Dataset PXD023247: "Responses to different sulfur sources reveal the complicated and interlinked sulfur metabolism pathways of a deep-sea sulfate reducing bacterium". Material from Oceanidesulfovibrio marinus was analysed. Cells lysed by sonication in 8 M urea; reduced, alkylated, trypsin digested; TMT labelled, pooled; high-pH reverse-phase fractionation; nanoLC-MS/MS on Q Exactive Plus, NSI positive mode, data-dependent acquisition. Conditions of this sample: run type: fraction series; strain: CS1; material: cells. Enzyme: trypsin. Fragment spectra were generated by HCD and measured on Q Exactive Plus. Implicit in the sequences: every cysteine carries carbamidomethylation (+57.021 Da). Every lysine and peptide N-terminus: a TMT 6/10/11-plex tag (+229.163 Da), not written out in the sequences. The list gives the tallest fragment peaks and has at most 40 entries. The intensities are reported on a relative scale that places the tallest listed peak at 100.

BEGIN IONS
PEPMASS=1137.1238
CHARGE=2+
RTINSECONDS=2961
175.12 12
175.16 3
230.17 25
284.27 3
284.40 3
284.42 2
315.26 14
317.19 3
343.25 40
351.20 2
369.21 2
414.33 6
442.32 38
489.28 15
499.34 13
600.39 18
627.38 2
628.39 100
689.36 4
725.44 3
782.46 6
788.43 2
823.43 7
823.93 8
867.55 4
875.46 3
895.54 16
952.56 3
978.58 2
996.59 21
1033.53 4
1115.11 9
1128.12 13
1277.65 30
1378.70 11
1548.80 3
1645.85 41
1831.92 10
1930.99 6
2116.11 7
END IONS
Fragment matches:
- y1, 175.12
- y3, 317.19
- y5, 489.28
- y7, 689.36
- y8, 788.43
- y9, 875.46
- y11, 1033.53
- y13, 1277.65
- y14, 1378.70
- y16, 1548.80
- y17, 1645.85
- y17^2, 823.43
- y19, 1831.92
- y20, 1930.99
- b1, 343.25
- b2, 442.32
- b3, 499.34
- b4, 628.39
- b5, 725.44
- b6, 782.46
- b7, 895.54
- b8, 996.59
- b8-H2O, 978.58
- a1, 315.26
- a2, 414.33
- a4, 600.39
- a7, 867.55
- p-H2O^2, 1128.12
- int PGLT, 369.21
- intact tag, 230.17
- y17^2 M+1, 823.93
Assignment: LVGEPGLTPFGTSVAEATAAR, 99%
PTMs: only the fixed ones
Chemical formula: C98[13C]4H166N25[15N]O32
Error: +2.8 ppm
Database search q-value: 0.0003
Neutral mass: 2272.233 Da
Peptide ends: one end was not made by the enzyme